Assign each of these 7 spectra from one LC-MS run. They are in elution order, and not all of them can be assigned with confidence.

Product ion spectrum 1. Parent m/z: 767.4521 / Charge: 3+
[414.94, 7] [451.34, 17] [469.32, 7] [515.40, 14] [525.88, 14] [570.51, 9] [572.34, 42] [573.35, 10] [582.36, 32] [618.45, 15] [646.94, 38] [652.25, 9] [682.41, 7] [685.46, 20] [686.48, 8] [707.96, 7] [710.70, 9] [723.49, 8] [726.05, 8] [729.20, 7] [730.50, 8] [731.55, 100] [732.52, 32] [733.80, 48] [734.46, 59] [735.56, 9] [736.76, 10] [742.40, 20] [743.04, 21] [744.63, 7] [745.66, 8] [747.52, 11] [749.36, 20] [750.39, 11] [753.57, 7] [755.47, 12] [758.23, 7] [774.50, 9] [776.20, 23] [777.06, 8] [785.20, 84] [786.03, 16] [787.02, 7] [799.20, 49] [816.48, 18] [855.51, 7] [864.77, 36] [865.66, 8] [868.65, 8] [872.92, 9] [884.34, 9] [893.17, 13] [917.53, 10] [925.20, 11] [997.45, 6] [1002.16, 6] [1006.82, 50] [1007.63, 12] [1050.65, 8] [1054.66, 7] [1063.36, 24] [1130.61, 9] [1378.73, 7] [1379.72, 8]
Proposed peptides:
1) [+304.2071]-TIVLPPLTDQTMIGNLLR picked at isotope +1 99%
Matched intensity: 54%
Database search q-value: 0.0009
Peaks accounted for:
[414.94, 7] [?] [451.34, 17] [?] [469.32, 7] [?] [515.40, 14] [y4] [525.88, 14] [?] [570.51, 9] [b8++] [572.34, 42] [y5] [573.35, 10] [y5 isotope] [582.36, 32] [?] [618.45, 15] [b3] [646.94, 38] [?] [652.25, 9] [?] [682.41, 7] [?] [685.46, 20] [y6] [686.48, 8] [y6 isotope] [707.96, 7] [?] [710.70, 9] [?] [723.49, 8] [?] [726.05, 8] [?] [729.20, 7] [?] [730.50, 8] [?] [731.55, 100] [b4] [732.52, 32] [b4 isotope] [733.80, 48] [b11-H2O++] [734.46, 59] [?] [735.56, 9] [?] [736.76, 10] [y13++] [742.40, 20] [b11++] [743.04, 21] [?] [744.63, 7] [?] [745.66, 8] [?] [747.52, 11] [?] [749.36, 20] [?] [750.39, 11] [?] [753.57, 7] [?] [755.47, 12] [?] [758.23, 7] [?] [774.50, 9] [?] [776.20, 23] [?] [777.06, 8] [?] [785.20, 84] [y14++] [786.03, 16] [?] [787.02, 7] [?] [799.20, 49] [b12-H2O++] [816.48, 18] [y7] [855.51, 7] [b13-H2O++] [864.77, 36] [b13++] [865.66, 8] [?] [868.65, 8] [?] [872.92, 9] [?] [884.34, 9] [?] [893.17, 13] [b14++] [917.53, 10] [y8] [925.20, 11] [?] [997.45, 6] [?] [1002.16, 6] [?] [1006.82, 50] [b16++] [1007.63, 12] [?] [1050.65, 8] [?] [1054.66, 7] [?] [1063.36, 24] [b17++] [1130.61, 9] [?] [1378.73, 7] [?] [1379.72, 8] [?]

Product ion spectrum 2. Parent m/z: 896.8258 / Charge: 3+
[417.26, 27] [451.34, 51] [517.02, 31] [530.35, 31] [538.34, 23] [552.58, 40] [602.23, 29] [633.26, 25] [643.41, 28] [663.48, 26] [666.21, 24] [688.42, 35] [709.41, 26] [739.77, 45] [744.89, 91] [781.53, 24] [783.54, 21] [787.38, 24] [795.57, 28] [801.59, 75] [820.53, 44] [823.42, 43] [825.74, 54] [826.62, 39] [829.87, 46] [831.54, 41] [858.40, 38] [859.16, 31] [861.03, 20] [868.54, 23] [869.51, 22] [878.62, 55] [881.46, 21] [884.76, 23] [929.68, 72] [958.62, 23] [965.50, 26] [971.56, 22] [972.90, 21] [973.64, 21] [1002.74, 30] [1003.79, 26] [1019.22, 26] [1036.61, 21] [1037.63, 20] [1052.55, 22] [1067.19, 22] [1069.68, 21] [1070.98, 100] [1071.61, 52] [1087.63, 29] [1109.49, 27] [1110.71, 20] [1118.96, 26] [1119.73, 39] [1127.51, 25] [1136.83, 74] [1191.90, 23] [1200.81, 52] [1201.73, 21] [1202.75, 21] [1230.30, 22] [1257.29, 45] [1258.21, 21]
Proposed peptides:
1) [+304.2071]-N[+0.9840]AQM[+15.9949]AQSPILLLGGAASTLLQNR 75%
2) [+304.2071]-NAQM[+15.9949]AQ[+0.9840]SPILLLGGAASTLLQNR 15%
3) [+304.2071]-NAQ[+0.9840]M[+15.9949]AQSPILLLGGAASTLLQNR 10%
The doubt is over which residue is modified.
Peaks accounted for for the leading candidate:
[417.26, 27] [y3] [451.34, 51] [?] [517.02, 31] [?] [530.35, 31] [y4] [538.34, 23] [?] [552.58, 40] [?] [602.23, 29] [?] [633.26, 25] [?] [643.41, 28] [y5] [663.48, 26] [?] [666.21, 24] [?] [688.42, 35] [?] [709.41, 26] [?] [739.77, 45] [?] [744.89, 91] [b11++] [781.53, 24] [?] [783.54, 21] [?] [787.38, 24] [?] [795.57, 28] [?] [801.59, 75] [b12++] [820.53, 44] [?] [823.42, 43] [?] [825.74, 54] [?] [826.62, 39] [?] [829.87, 46] [b13++] [831.54, 41] [y7] [858.40, 38] [b14++] [859.16, 31] [?] [861.03, 20] [?] [868.54, 23] [?] [869.51, 22] [?] [878.62, 55] [?] [881.46, 21] [?] [884.76, 23] [?] [929.68, 72] [b16++] [958.62, 23] [?] [965.50, 26] [b6] [971.56, 22] [?] [972.90, 21] [?] [973.64, 21] [y9] [1002.74, 30] [?] [1003.79, 26] [?] [1019.22, 26] [?] [1036.61, 21] [?] [1037.63, 20] [?] [1052.55, 22] [b7] [1067.19, 22] [?] [1069.68, 21] [?] [1070.98, 100] [?] [1071.61, 52] [?] [1087.63, 29] [y11] [1109.49, 27] [?] [1110.71, 20] [?] [1118.96, 26] [?] [1119.73, 39] [?] [1127.51, 25] [?] [1136.83, 74] [b20++] [1191.90, 23] [b21-H2O++] [1200.81, 52] [y12 or b21++] [1201.73, 21] [?] [1202.75, 21] [?] [1230.30, 22] [?] [1257.29, 45] [?] [1258.21, 21] [?]

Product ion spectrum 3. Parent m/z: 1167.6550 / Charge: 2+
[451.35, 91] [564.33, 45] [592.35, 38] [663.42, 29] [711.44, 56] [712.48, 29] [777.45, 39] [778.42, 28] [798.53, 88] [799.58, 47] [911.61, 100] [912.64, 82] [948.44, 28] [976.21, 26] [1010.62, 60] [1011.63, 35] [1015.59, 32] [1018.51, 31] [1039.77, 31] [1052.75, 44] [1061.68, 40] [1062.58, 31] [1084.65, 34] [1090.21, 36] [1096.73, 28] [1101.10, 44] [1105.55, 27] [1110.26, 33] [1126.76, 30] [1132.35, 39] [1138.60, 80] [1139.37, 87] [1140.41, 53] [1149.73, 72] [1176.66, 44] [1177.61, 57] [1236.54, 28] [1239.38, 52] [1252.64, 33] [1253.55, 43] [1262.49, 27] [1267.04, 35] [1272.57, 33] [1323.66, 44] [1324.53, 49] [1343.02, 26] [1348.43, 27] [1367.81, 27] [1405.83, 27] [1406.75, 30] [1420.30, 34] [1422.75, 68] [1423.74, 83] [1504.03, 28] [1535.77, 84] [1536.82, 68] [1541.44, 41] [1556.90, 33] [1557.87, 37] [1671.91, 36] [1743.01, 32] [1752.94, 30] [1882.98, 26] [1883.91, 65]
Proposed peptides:
1) [+304.2071]-SEAANGNLDFVLSFLK[+304.2071] picked at isotope +1 98%
Matched intensity: 44%
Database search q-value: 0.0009
Peaks accounted for:
[451.35, 91] [y1] [564.33, 45] [a3 or y2] [592.35, 38] [b3] [663.42, 29] [b4] [711.44, 56] [y3] [712.48, 29] [y3 isotope] [777.45, 39] [b5] [778.42, 28] [?] [798.53, 88] [y4] [799.58, 47] [y4 isotope] [911.61, 100] [y5] [912.64, 82] [?] [948.44, 28] [b7] [976.21, 26] [?] [1010.62, 60] [y6] [1011.63, 35] [y6 isotope] [1015.59, 32] [?] [1018.51, 31] [?] [1039.77, 31] [?] [1052.75, 44] [?] [1061.68, 40] [b8] [1062.58, 31] [b8 isotope] [1084.65, 34] [?] [1090.21, 36] [?] [1096.73, 28] [?] [1101.10, 44] [?] [1105.55, 27] [?] [1110.26, 33] [?] [1126.76, 30] [?] [1132.35, 39] [?] [1138.60, 80] [?] [1139.37, 87] [?] [1140.41, 53] [?] [1149.73, 72] [?] [1176.66, 44] [b9] [1177.61, 57] [?] [1236.54, 28] [?] [1239.38, 52] [?] [1252.64, 33] [?] [1253.55, 43] [?] [1262.49, 27] [?] [1267.04, 35] [?] [1272.57, 33] [y8] [1323.66, 44] [b10] [1324.53, 49] [?] [1343.02, 26] [?] [1348.43, 27] [?] [1367.81, 27] [y9-H2O] [1405.83, 27] [b11-NH3] [1406.75, 30] [?] [1420.30, 34] [?] [1422.75, 68] [b11] [1423.74, 83] [?] [1504.03, 28] [?] [1535.77, 84] [b12] [1536.82, 68] [b12 isotope] [1541.44, 41] [?] [1556.90, 33] [y11] [1557.87, 37] [y11 isotope] [1671.91, 36] [?] [1743.01, 32] [?] [1752.94, 30] [?] [1882.98, 26] [b15] [1883.91, 65] [?]

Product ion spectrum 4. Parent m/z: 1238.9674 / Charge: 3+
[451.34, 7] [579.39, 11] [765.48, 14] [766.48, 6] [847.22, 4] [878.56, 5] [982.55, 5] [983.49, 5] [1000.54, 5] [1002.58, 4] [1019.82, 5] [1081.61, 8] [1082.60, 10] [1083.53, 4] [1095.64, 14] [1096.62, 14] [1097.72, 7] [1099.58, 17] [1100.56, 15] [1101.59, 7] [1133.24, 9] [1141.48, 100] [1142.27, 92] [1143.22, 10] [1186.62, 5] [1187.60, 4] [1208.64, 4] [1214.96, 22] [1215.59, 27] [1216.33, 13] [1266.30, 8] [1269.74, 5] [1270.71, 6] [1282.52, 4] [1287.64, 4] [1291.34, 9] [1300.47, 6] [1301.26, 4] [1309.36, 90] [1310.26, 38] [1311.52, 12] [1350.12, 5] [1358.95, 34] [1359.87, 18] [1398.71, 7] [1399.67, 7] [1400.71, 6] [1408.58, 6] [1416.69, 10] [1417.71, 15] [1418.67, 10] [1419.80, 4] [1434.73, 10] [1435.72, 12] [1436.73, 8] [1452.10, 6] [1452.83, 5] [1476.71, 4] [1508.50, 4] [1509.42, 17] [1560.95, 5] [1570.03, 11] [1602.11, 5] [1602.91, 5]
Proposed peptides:
1) IWDVSVNSVVSTFPM[+15.9949]GSTVLDQQLGC[+57.0215]LWQK[+304.2071] 90%
Matched intensity: 38%
Peaks accounted for:
[451.34, 7] [y1] [579.39, 11] [y2] [765.48, 14] [y3] [766.48, 6] [y3 isotope] [847.22, 4] [?] [878.56, 5] [y4] [982.55, 5] [b9-H2O] [983.49, 5] [?] [1000.54, 5] [b9] [1002.58, 4] [?] [1019.82, 5] [?] [1081.61, 8] [b10-H2O] [1082.60, 10] [b10-NH3] [1083.53, 4] [?] [1095.64, 14] [y6] [1096.62, 14] [?] [1097.72, 7] [?] [1099.58, 17] [b10] [1100.56, 15] [b10 isotope] [1101.59, 7] [?] [1133.24, 9] [?] [1141.48, 100] [y17++] [1142.27, 92] [?] [1143.22, 10] [?] [1186.62, 5] [b11] [1187.60, 4] [b11 isotope] [1208.64, 4] [y7] [1214.96, 22] [y18++] [1215.59, 27] [?] [1216.33, 13] [?] [1266.30, 8] [?] [1269.74, 5] [b12-H2O] [1270.71, 6] [b12-NH3] [1282.52, 4] [?] [1287.64, 4] [b12] [1291.34, 9] [?] [1300.47, 6] [?] [1301.26, 4] [?] [1309.36, 90] [?] [1310.26, 38] [?] [1311.52, 12] [?] [1350.12, 5] [?] [1358.95, 34] [?] [1359.87, 18] [?] [1398.71, 7] [y22-H2O++] [1399.67, 7] [?] [1400.71, 6] [?] [1408.58, 6] [?] [1416.69, 10] [b13-H2O] [1417.71, 15] [b13-NH3] [1418.67, 10] [b13-NH3 isotope] [1419.80, 4] [?] [1434.73, 10] [b13] [1435.72, 12] [?] [1436.73, 8] [?] [1452.10, 6] [?] [1452.83, 5] [?] [1476.71, 4] [?] [1508.50, 4] [y24++] [1509.42, 17] [?] [1560.95, 5] [?] [1570.03, 11] [?] [1602.11, 5] [?] [1602.91, 5] [?]

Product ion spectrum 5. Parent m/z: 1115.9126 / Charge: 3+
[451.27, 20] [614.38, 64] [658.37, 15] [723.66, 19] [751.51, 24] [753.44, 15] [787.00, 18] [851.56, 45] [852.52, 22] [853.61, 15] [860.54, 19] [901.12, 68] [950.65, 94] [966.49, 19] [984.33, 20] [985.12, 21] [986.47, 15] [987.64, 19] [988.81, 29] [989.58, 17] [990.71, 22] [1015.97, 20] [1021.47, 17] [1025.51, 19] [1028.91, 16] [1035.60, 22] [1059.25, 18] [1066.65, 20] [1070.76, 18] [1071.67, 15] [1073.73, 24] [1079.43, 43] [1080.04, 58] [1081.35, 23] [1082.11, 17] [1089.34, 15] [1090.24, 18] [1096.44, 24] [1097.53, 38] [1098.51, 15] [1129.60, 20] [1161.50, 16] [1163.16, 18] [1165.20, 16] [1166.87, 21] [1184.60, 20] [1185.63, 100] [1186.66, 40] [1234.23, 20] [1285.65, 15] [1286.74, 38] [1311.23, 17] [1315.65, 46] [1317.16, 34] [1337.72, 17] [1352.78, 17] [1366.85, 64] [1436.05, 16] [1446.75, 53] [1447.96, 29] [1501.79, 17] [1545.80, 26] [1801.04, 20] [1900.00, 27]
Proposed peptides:
1) [+304.2071]-VMAFVNYN[+0.9840]AWAEVVC[+57.0215]TPVEFVYK[+304.2071] 85%
2) [+304.2071]-VMAFVN[+0.9840]YNAWAEVVC[+57.0215]TPVEFVYK[+304.2071] 10%
The doubt is over which residue is modified.
Matched intensity: 55%
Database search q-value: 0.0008
Peaks accounted for for the leading candidate:
[451.27, 20] [y1] [614.38, 64] [y2] [658.37, 15] [b9++] [723.66, 19] [?] [751.51, 24] [b10++] [753.44, 15] [b4] [787.00, 18] [b11++] [851.56, 45] [b12++] [852.52, 22] [?] [853.61, 15] [?] [860.54, 19] [y4] [901.12, 68] [b13++] [950.65, 94] [b14++] [966.49, 19] [b6] [984.33, 20] [?] [985.12, 21] [?] [986.47, 15] [?] [987.64, 19] [?] [988.81, 29] [?] [989.58, 17] [y5] [990.71, 22] [?] [1015.97, 20] [y14++] [1021.47, 17] [b15-H2O++] [1025.51, 19] [?] [1028.91, 16] [?] [1035.60, 22] [?] [1059.25, 18] [?] [1066.65, 20] [?] [1070.76, 18] [?] [1071.67, 15] [?] [1073.73, 24] [?] [1079.43, 43] [?] [1080.04, 58] [?] [1081.35, 23] [b16++] [1082.11, 17] [?] [1089.34, 15] [?] [1090.24, 18] [?] [1096.44, 24] [?] [1097.53, 38] [?] [1098.51, 15] [?] [1129.60, 20] [b7] [1161.50, 16] [?] [1163.16, 18] [?] [1165.20, 16] [?] [1166.87, 21] [?] [1184.60, 20] [?] [1185.63, 100] [y7] [1186.66, 40] [y7 isotope] [1234.23, 20] [?] [1285.65, 15] [?] [1286.74, 38] [y8] [1311.23, 17] [?] [1315.65, 46] [b9] [1317.16, 34] [b20++] [1337.72, 17] [?] [1352.78, 17] [?] [1366.85, 64] [b21++] [1436.05, 16] [?] [1446.75, 53] [y9] [1447.96, 29] [?] [1501.79, 17] [b10] [1545.80, 26] [y10] [1801.04, 20] [b13] [1900.00, 27] [b14]

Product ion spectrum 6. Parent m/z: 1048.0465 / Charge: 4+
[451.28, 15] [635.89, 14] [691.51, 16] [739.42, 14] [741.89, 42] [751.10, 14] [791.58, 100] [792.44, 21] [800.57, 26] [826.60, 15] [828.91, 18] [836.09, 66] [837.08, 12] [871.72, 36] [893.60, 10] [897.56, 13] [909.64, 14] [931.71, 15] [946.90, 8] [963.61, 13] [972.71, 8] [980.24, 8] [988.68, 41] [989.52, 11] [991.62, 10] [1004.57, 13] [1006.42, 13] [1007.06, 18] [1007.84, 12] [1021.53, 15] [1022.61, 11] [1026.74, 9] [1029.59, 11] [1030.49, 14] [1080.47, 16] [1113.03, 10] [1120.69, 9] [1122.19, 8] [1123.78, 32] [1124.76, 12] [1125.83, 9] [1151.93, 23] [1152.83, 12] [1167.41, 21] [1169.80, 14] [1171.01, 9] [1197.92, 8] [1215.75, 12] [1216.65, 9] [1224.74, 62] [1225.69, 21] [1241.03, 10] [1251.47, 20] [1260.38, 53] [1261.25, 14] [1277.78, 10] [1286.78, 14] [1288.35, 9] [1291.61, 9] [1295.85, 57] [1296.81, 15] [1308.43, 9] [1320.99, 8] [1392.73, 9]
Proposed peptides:
1) [+304.2071]-TVFIQEFTETVAAN[+0.9840]SSFSQSFAVTPILAASC[+57.0215]QK[+304.2071] 60%
2) [+304.2071]-TVFIQEFTETVAANSSFSQ[+0.9840]SFAVTPILAASC[+57.0215]QK[+304.2071] 35%
The doubt is over which residue is modified.
Peaks accounted for for the leading candidate:
[451.28, 15] [y1] [635.89, 14] [?] [691.51, 16] [?] [739.42, 14] [y3] [741.89, 42] [?] [751.10, 14] [?] [791.58, 100] [?] [792.44, 21] [?] [800.57, 26] [?] [826.60, 15] [y4] [828.91, 18] [?] [836.09, 66] [b12++] [837.08, 12] [?] [871.72, 36] [b13++] [893.60, 10] [b5] [897.56, 13] [y5] [909.64, 14] [?] [931.71, 15] [?] [946.90, 8] [?] [963.61, 13] [?] [972.71, 8] [?] [980.24, 8] [?] [988.68, 41] [?] [989.52, 11] [?] [991.62, 10] [?] [1004.57, 13] [b6-H2O] [1006.42, 13] [y16++] [1007.06, 18] [?] [1007.84, 12] [?] [1021.53, 15] [?] [1022.61, 11] [?] [1026.74, 9] [?] [1029.59, 11] [?] [1030.49, 14] [?] [1080.47, 16] [y17++ or b17-H2O++] [1113.03, 10] [?] [1120.69, 9] [?] [1122.19, 8] [?] [1123.78, 32] [y18++] [1124.76, 12] [?] [1125.83, 9] [?] [1151.93, 23] [?] [1152.83, 12] [?] [1167.41, 21] [y19++] [1169.80, 14] [b7] [1171.01, 9] [?] [1197.92, 8] [?] [1215.75, 12] [?] [1216.65, 9] [?] [1224.74, 62] [y20++] [1225.69, 21] [?] [1241.03, 10] [?] [1251.47, 20] [?] [1260.38, 53] [y21++] [1261.25, 14] [?] [1277.78, 10] [?] [1286.78, 14] [?] [1288.35, 9] [?] [1291.61, 9] [y9] [1295.85, 57] [y22++] [1296.81, 15] [?] [1308.43, 9] [?] [1320.99, 8] [?] [1392.73, 9] [y10]

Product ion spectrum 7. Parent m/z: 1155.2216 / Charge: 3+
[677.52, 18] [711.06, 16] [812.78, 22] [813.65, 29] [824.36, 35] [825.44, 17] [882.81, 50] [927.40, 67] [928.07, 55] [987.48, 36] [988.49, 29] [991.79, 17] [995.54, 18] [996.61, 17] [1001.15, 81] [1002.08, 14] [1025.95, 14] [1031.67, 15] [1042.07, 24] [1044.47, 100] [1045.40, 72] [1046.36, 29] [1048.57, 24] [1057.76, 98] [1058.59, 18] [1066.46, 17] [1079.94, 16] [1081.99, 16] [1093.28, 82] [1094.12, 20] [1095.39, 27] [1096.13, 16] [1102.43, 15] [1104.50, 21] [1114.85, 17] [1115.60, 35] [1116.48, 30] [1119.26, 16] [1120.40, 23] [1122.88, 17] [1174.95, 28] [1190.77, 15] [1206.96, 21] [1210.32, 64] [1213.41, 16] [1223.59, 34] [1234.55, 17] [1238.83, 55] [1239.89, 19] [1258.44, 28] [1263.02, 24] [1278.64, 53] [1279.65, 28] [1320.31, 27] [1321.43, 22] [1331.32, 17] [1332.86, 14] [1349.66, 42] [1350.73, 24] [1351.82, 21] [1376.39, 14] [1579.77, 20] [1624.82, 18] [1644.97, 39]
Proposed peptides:
1) [+304.2071]-NQM[+15.9949]STIAGDC[+57.0215]LLSAAFIAYAGYFDQQMR picked at isotope +1 90%
Matched intensity: 59%
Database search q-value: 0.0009
Peaks accounted for:
[677.52, 18] [?] [711.06, 16] [?] [812.78, 22] [?] [813.65, 29] [?] [824.36, 35] [y6] [825.44, 17] [y6 isotope] [882.81, 50] [?] [927.40, 67] [b15++] [928.07, 55] [?] [987.48, 36] [y7] [988.49, 29] [y7 isotope] [991.79, 17] [?] [995.54, 18] [b6] [996.61, 17] [?] [1001.15, 81] [b16++] [1002.08, 14] [?] [1025.95, 14] [?] [1031.67, 15] [?] [1042.07, 24] [?] [1044.47, 100] [y8] [1045.40, 72] [y8 isotope] [1046.36, 29] [?] [1048.57, 24] [b7-H2O or b17-H2O++] [1057.76, 98] [b17++] [1058.59, 18] [?] [1066.46, 17] [?] [1079.94, 16] [?] [1081.99, 16] [?] [1093.28, 82] [b18++] [1094.12, 20] [?] [1095.39, 27] [?] [1096.13, 16] [?] [1102.43, 15] [?] [1104.50, 21] [?] [1114.85, 17] [?] [1115.60, 35] [y9] [1116.48, 30] [y9 isotope] [1119.26, 16] [?] [1120.40, 23] [?] [1122.88, 17] [?] [1174.95, 28] [b19++] [1190.77, 15] [?] [1206.96, 21] [?] [1210.32, 64] [b20++] [1213.41, 16] [?] [1223.59, 34] [?] [1234.55, 17] [y22++] [1238.83, 55] [b21++] [1239.89, 19] [?] [1258.44, 28] [?] [1263.02, 24] [?] [1278.64, 53] [y10] [1279.65, 28] [y10 isotope] [1320.31, 27] [b22++] [1321.43, 22] [?] [1331.32, 17] [?] [1332.86, 14] [y24-H2O++] [1349.66, 42] [y11] [1350.73, 24] [y11 isotope] [1351.82, 21] [?] [1376.39, 14] [y25-H2O++] [1579.77, 20] [?] [1624.82, 18] [b12] [1644.97, 39] [b27++]

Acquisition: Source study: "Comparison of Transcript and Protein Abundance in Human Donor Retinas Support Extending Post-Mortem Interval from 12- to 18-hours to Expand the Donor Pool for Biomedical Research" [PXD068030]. Organism of origin: Homo sapiens. The study tested whether extending the post-mortem interval from 12 to 18 hours changes transcript and protein abundance in human donor retinas. Paired eyes from 7 donors were used: the right eye retina was preserved at 12 hours and the left eye at 18 hours. Proteins were measured by TMTpro 16-plex quantitative proteomics, with all samples in one multiplex split into high-pH fractions. Sample details: material: retina (macular punch inferior to fovea); mixed in multiplex: post-mortem interval 12 h and 18 h, 7 donors; fraction: high pH fraction 33% acetonitrile. Proteins were digested with trypsin. Instrument: Orbitrap Eclipse, CID. MS2 resolution: low (0.5 m/z tolerance).